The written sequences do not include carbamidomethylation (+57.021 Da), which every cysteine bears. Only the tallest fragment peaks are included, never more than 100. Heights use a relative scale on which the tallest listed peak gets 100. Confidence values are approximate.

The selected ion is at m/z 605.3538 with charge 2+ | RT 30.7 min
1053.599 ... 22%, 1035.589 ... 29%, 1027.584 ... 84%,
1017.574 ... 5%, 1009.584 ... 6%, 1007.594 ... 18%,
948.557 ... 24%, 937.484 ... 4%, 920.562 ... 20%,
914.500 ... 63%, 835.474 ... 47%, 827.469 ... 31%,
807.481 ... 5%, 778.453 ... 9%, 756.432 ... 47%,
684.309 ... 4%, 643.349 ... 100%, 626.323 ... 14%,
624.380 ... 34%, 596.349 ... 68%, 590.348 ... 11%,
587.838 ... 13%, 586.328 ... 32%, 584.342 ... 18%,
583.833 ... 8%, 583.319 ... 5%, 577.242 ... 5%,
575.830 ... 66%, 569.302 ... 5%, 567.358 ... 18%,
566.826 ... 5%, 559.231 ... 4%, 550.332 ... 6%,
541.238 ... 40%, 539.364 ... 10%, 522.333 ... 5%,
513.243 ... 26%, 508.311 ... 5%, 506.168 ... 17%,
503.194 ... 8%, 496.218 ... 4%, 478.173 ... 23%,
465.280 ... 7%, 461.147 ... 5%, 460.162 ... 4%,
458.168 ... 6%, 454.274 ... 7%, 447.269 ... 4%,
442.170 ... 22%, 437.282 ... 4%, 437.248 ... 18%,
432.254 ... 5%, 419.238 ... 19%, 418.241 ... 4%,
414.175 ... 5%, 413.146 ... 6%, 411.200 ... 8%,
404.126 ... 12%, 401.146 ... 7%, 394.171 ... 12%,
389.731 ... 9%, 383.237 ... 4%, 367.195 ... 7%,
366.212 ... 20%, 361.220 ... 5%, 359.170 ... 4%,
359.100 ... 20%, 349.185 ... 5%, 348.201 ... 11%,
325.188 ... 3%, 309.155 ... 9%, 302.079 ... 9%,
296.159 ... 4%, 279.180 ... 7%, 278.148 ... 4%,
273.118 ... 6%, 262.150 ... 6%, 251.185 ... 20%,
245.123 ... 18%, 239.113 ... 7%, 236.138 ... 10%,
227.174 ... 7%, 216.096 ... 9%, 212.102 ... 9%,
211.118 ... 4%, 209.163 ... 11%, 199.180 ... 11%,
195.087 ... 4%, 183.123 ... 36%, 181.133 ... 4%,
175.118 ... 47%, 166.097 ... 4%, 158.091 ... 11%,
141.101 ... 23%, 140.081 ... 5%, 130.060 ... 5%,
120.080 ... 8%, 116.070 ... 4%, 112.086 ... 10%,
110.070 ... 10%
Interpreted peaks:
m/z 175.12: y1 +R
m/z 262.15: y2 +S
m/z 432.25: y4 +GL
m/z 586.33: y6 +PG
m/z 643.35: y7 +G
m/z 756.43: y8 +L
m/z 827.47: y9 +A
m/z 914.50: y10 +S
m/z 1027.58: y11 +L
m/z 183.12: b1 +(+26.02)-R
m/z 383.24: b3 +LS
m/z 454.27: b4 +A
m/z 567.36: b5 +L
m/z 624.38: b6 +G
m/z 361.22: b7(2+) +P
m/z 778.45: b8 +G
m/z 389.73: b8(2+)
m/z 835.47: b9 +G
m/z 418.24: b9(2+)
m/z 948.56: b10 +L
m/z 1035.59: b11 +S
m/z 158.09: y1-NH3
m/z 245.12: y2-NH3
m/z 569.30: y6-NH3
m/z 626.32: y7-NH3
m/z 279.18: b2-NH3
m/z 366.21: b3-NH3
m/z 437.25: b4-NH3
m/z 550.33: b5-NH3
m/z 1017.57: b11-H2O
m/z 539.36: a5
m/z 807.48: a9
m/z 920.56: a10
m/z 1007.59: a11
m/z 596.35: p-H2O(2+)
m/z 212.10: internal-GPG
m/z 325.19: internal-LGPG
m/z 112.09: imm R-NH3
ID: (+26.02)-RLSALGPGGLSR
Reliability: 90%
Modifications: an acetaldehyde adduct on the N-terminus
Error: -4.9 ppm
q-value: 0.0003
Protein: DNA-directed RNA polymerase subunit beta (rpoB, A5FIJ3)
Location: 489-500
Species: Flavobacterium johnsoniae
Precursor neutral mass: 1208.693 Da
Order not fixed by the main ion series: none

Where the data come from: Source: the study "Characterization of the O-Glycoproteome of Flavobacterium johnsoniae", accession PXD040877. Origin (species): Flavobacterium johnsoniae UW101. Sample conditions: strain: UW101; material: soluble fraction; extract: SDS-PAGE gel bands, trypsin digest. Proteins were digested with trypsin. The peptides were measured on Orbitrap Fusion Lumos.